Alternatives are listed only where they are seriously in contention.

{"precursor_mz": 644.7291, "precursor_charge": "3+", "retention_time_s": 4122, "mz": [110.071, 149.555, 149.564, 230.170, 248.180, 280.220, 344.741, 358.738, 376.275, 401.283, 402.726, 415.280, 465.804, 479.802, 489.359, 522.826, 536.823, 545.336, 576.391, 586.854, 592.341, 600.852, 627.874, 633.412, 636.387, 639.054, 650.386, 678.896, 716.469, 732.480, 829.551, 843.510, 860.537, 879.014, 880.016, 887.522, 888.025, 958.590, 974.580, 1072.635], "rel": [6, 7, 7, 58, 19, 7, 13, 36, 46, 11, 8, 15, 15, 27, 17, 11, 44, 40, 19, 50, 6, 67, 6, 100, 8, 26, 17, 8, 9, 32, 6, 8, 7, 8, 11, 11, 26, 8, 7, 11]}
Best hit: [TMT6plex]-K[TMT6plex]ELENQVGSLK[TMT6plex]
Est. probability: 99%
Matched intensity: 68%
Bonds covered: 9 of 10
Measured neutral mass: 1931.165 Da
Residues whose order the peaks leave open: K1-E2
Ion assignments:
- 376.275: y1
- 489.359: y2
- 576.391: y3
- 633.412: y4
- 732.480: y5
- 860.537: y6
- 974.580: y7
- 716.469: b2
- 358.738: b2^2
- 829.551: b3
- 415.280: b3^2
- 958.590: b4
- 479.802: b4^2
- 1072.635: b5
- 536.823: b5^2
- 600.852: b6^2
- 650.386: b7^2
- 678.896: b8^2
- 843.510: y6-NH3
- 592.341: b6-NH3^2
- 639.054: p-NH3^3
- 230.170: intact tag

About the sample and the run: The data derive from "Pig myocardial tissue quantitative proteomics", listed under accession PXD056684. Origin (species): Sus scrofa domesticus. Recorded for this sample: strain: Large White; material: myocardial tissue. The enzyme used for digestion was trypsin. Acquisition details: instrument Orbitrap Fusion, fragmentation HCD.